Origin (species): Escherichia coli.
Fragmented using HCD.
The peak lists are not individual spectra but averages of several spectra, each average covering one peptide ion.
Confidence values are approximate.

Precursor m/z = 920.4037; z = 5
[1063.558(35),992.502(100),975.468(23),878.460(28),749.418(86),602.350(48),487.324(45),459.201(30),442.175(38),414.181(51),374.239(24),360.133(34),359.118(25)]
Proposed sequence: GGNMVDQDWMDSSNPGTWTDESRHPDTQLNYANEFDLNIK (prob. 0.60) / another sequence or form (prob. 0.40)
Fragment annotation: 374.239 y3+, 487.324 y4+, 602.350 y5+, 749.418 y6+, 878.460 y7+, 992.502 y8+, 360.133 b4+, 459.201 b5+, 975.468 y8-NH3+, 442.175 b5-NH3+, 359.118 internal-DQD